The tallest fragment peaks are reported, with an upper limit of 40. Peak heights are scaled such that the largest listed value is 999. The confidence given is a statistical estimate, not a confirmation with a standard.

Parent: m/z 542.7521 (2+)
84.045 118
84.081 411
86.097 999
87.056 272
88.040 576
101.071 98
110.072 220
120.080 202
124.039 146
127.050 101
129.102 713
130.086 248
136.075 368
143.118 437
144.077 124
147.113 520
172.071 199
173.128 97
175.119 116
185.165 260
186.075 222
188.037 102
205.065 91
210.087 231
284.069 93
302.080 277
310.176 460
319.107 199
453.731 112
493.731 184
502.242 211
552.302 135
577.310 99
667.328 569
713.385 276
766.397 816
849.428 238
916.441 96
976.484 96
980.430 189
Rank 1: NGM[+15.9949]VDEIYK
Certainty: near certain, 99%
Monoisotopic mass: 1083.4907 Da | Mass error: -0.9 ppm | Share of listed intensity explained: 65% | From protein: chitinase (SAMN05444388_102313, A0A1M5IZ07) | Taxon: Flavobacterium johnsoniae | Precursor neutral mass: 1083.490 Da | Order not fixed by the main ion series: N1-G2, E6-I7
Peak identities:
84.045 118 E-H2O immonium
84.081 411 K-NH3 immonium
86.097 999 L/I immonium
87.056 272 a1
88.040 576 D immonium
101.071 98 n/a
110.072 220 n/a
120.080 202 n/a
124.039 146 n/a
127.050 101 n/a
129.102 713 y1-H2O
130.086 248 y1-NH3
136.075 368 Y immonium
143.118 437 n/a
144.077 124 a2
147.113 520 y1
172.071 199 b2
173.128 97 n/a
175.119 116 n/a
185.165 260 n/a
186.075 222 n/a
188.037 102 n/a
205.065 91 internal GM[+15.9949]
210.087 231 n/a
284.069 93 n/a
302.080 277 b3-NH3
310.176 460 y2
319.107 199 b3
453.731 112 n/a
493.731 184 n/a
502.242 211 n/a
552.302 135 y4
577.310 99 n/a
667.328 569 y5
713.385 276 n/a
766.397 816 y6
849.428 238 n/a
916.441 96 n/a
976.484 96 n/a
980.430 189 n/a

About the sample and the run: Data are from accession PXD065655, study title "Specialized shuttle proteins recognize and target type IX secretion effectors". This sample is of Flavobacterium johnsoniae origin. Sample conditions: strain: CJ1827 (streptomycin-resistant derivative of ATCC 17061); material: cell lysate; medium: Casitone Yeast Extract (CYE); extract: anti-GFP co-immunoprecipitation after DSSO cross-linking. Protease for the digest: trypsin. The experiment used Q Exactive Plus as its mass spectrometer. Charge deconvolution was applied to those fragments whose charge was readable.